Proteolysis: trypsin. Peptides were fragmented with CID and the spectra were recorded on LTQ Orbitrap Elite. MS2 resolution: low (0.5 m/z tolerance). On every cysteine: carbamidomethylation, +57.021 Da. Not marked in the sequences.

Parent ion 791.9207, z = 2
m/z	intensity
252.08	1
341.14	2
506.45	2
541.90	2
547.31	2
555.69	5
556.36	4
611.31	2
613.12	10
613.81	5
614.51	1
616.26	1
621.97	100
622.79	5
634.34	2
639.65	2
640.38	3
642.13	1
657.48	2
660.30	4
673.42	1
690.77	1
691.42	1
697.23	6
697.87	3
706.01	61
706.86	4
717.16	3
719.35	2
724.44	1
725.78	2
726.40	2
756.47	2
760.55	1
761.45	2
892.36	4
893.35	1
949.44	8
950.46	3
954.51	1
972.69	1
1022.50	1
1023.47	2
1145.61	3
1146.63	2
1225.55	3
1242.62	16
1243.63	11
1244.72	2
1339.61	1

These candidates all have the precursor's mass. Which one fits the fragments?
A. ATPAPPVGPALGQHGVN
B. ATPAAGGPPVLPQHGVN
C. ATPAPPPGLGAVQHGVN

It's A: ATPAPPVGPALGQHGVN. Ion matches (b and y): 15 for A, 7 for B and 9 for C.

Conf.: 0.99
Annotated peaks:
252.08: b3-H2O
341.14: b4
611.31: y6
621.97: y13²⁺
634.34: b7
657.48: y14²⁺
706.01: y15²⁺
892.36: y9
893.35: y9 13C
949.44: y10
950.46: y10 13C
954.51: b11-H2O
1145.61: y12
1146.63: y12 13C
1225.55: y13-NH3
1242.62: y13
1243.63: y13 13C